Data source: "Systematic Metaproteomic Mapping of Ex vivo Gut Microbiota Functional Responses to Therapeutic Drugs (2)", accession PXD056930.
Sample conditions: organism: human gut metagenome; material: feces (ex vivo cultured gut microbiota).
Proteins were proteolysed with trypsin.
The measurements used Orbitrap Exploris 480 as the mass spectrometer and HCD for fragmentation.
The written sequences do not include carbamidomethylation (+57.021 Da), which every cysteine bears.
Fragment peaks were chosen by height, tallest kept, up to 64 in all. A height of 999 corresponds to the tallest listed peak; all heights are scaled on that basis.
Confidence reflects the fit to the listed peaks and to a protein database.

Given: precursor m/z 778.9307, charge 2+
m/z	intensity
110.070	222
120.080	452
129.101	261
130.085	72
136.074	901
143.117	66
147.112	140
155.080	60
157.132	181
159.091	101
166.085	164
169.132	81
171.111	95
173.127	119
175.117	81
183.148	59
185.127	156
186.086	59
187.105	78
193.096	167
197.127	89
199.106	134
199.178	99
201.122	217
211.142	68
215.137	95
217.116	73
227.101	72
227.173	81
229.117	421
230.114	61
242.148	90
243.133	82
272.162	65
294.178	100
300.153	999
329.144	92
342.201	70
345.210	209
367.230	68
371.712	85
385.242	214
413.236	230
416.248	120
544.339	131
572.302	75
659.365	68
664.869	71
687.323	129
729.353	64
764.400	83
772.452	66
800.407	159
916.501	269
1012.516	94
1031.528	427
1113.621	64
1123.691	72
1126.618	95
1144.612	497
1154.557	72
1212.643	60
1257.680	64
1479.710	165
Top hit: IDAILDGSIDKAPTK
Match confidence: almost certain
Could also be: none found
Modifications: none; Molecular formula: C68H117N17O24; Calculated monoisotopic mass: 1555.8457 Da; Precursor mass error: +0.7 ppm; Explained intensity: 53%; Cleavages seen: 11 of 14; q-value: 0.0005; Precursor neutral mass: 1555.847 Da; Peptide ends: one end was not made by the enzyme; Order not fixed by the main ion series: I1-D2, G7-S8, P13-T14
Explained peaks:
110.070	222	?
120.080	452	?
129.101	261	y1-H2O
130.085	72	y1-NH3
136.074	901	?
143.117	66	?
147.112	140	y1
155.080	60	?
157.132	181	int. AI-CO
159.091	101	?
166.085	164	?
169.132	81	?
171.111	95	int. PT-CO
173.127	119	?
175.117	81	?
183.148	59	?
185.127	156	int. AI
186.086	59	?
187.105	78	?
193.096	167	?
197.127	89	?
199.106	134	int. PT
199.178	99	int. IL-CO
201.122	217	a2
211.142	68	?
215.137	95	?
217.116	73	?
227.101	72	?
227.173	81	int. IL
229.117	421	b2
230.114	61	?
242.148	90	?
243.133	82	?
272.162	65	a3
294.178	100	?
300.153	999	b3
329.144	92	?
342.201	70	int. ILD
345.210	209	y3
367.230	68	?
371.712	85	?
385.242	214	a4
413.236	230	b4
416.248	120	y4
544.339	131	y5
572.302	75	?
659.365	68	y6
664.869	71	y13 2+
687.323	129	?
729.353	64	?
764.400	83	?
772.452	66	y7
800.407	159	?
916.501	269	y9
1012.516	94	?
1031.528	427	y10
1113.621	64	?
1123.691	72	?
1126.618	95	?
1144.612	497	y11
1154.557	72	?
1212.643	60	b12
1257.680	64	?
1479.710	165	?